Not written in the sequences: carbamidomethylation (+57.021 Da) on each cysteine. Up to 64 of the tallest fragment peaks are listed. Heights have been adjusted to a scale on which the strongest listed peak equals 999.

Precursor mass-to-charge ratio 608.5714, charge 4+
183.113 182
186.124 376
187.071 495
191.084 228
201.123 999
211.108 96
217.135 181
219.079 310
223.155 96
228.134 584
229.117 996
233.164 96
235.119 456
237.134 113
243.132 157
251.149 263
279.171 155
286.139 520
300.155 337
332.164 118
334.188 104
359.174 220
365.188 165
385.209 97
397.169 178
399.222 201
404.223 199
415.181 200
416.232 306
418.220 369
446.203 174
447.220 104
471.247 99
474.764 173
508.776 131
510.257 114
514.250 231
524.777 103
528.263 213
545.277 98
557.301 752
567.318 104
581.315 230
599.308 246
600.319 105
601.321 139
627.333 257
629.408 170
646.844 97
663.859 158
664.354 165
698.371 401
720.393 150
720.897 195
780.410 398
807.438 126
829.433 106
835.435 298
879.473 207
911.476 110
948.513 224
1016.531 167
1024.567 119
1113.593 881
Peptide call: VEVGELFSMLNVPHVHQVHLF (99%)
Mods: none | Calculated monoisotopic mass: 2430.2518 Da | Bond coverage: 13 of 20 | Protein: NUDIX hydrolase (Rmet_1217, Q1LP23) | Taxon: Cupriavidus metallidurans | Precursor neutral mass: 2430.256 Da
Ion assignments: 279.171 [y2] | 416.232 [y3] | 780.410 [y6] | 879.473 [y7] | 1016.531 [y8] | 508.776 [y8(2+)] | 1113.593 [y9] | 557.301 [y9(2+)] | 663.859 [y11(2+)] | 720.393 [y12(2+)] | 829.433 [y14(2+)] | 229.117 [b2] | 385.209 [b4] | 514.250 [b5] | 627.333 [b6] | 211.108 [b2-H2O] | 201.123 [a2] | 286.139 [int(EVG)] | 300.155 [int(GEL)] | 332.164 [int(SML)] | 334.188 [int(VPH)] | 359.174 [int(MLN)] | 399.222 [int(VGEL)] | 415.181 [int(EVGE)] | 446.203 [int(SMLN)] | 447.220 [int(GELF)] | 471.247 [int(PHVH)] | 599.308 [int(PHVHQ)] | 698.371 [int(PHVHQV)] | 720.897 [y12(2+) isotope]

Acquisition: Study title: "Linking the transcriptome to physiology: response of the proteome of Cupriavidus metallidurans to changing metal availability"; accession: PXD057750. Species: Cupriavidus metallidurans CH34. Recorded for this sample: medium: Tris-buffered mineral salt medium with sodium gluconate. Digest: trypsin. Instrument used: Orbitrap Exploris 480. Fragmentation used: HCD.